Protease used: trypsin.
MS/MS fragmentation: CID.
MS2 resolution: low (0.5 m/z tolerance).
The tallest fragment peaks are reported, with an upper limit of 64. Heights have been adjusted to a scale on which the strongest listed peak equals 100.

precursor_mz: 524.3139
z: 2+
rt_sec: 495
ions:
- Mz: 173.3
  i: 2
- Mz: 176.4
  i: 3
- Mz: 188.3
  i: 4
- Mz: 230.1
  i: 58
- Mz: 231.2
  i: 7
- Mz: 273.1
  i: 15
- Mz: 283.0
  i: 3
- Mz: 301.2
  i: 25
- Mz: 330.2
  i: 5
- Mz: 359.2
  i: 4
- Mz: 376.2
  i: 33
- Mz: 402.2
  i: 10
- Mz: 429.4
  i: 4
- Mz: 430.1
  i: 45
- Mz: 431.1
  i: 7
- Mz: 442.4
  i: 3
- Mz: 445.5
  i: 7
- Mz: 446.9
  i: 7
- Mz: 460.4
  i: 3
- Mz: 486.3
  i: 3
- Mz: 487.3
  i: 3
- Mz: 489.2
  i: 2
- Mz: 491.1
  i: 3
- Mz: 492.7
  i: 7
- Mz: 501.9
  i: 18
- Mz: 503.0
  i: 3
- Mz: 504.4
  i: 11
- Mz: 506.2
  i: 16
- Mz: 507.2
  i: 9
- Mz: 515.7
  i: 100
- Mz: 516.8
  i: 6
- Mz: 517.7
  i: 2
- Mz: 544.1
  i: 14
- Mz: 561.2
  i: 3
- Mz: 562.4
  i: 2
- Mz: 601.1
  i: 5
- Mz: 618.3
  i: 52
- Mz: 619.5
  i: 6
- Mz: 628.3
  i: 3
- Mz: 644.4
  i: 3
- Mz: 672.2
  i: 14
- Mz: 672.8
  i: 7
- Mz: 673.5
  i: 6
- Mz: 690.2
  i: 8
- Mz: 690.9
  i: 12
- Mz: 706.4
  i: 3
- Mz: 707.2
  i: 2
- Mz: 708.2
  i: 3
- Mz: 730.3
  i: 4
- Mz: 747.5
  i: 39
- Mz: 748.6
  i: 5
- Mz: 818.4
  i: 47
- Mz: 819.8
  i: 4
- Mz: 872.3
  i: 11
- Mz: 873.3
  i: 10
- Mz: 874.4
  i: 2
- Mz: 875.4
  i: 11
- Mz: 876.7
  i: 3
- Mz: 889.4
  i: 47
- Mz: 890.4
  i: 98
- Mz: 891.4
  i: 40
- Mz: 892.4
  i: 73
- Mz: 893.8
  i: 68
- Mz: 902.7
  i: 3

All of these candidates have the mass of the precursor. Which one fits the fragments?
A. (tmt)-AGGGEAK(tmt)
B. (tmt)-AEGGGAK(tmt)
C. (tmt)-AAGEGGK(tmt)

Answer: B
b and y ions matched to peaks: 7 for A, 12 for B and 6 for C.

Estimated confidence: 0.99
Fragment assignments: 618.3 is y5, 430.1 is b2, 747.5 is y6, 376.2 is y1, 301.2 is b1, 273.1 is a1, 544.1 is b4, 672.2 is b6, 504.4 is y3, 402.2 is a2, 431.1 is b2 iso1, 619.5 is y5 iso1, 748.6 is y6 iso1, 359.2 is y1-NH3, 730.3 is y6-NH3, 561.2 is y4, 486.3 is y3-H2O